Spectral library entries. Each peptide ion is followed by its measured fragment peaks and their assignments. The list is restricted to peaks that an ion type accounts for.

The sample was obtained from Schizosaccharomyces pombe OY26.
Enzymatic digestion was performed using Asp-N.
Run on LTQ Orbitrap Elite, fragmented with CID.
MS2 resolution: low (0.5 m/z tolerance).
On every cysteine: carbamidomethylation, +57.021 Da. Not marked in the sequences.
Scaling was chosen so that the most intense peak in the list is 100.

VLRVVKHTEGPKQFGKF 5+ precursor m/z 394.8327
- (351.33,11%) (y3 or b3-18)
- (369.36,6%) (b3)
- (426.15,11%) (y11^3+ or y7^2+)
- (468.80,100%) (y12^3+)
- (498.31,8%) (y4)
- (560.30,7%) (b10^2+)
- (569.70,12%) (y10^2+)
- (609.29,8%) (y5-17 or b11^2+)
Probability correct: 99%

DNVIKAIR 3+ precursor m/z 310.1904
- (175.10,9%) (y1)
- (212.03,10%) (b2-18)
- (230.02,23%) (b2)
- (244.24,53%) (y4^2+)
- (288.18,6%) (y2)
- (329.17,12%) (b3)
- (350.29,100%) (y6^2+)
- (359.24,75%) (y3)
- (360.20,14%) (y3 M+1)
- (407.27,12%) (y7^2+)
- (442.21,6%) (b4)
- (487.35,6%) (y4)
Probability correct: 99%

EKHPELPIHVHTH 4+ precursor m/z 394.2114
- (156.17,46%) (y1)
- (239.11,48%) (y2-18)
- (315.75,39%) (y5^2+ or b8^3+)
- (367.19,56%) (a3)
- (420.80,82%) (y7^2+)
- (473.84,100%) (b12^3+)
- (477.33,87%) (y8^2+)
- (493.34,59%) (y4)
Probability correct: 99%

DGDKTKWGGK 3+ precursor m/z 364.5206
- (172.96,5%) (b2)
- (261.13,16%) (y3)
- (326.33,100%) (y9^3+)
- (338.73,11%) (y6^2+)
- (402.76,16%) (y7^2+)
- (416.37,9%) (b7^2+ or b4)
- (447.28,22%) (y4)
- (448.28,7%) (y4 M+1)
- (460.54,11%) (y8^2+)
- (464.41,10%) (b9-18^2+)
- (473.30,8%) (b9^2+)
- (488.97,23%) (y9^2+)
Probability correct: 99%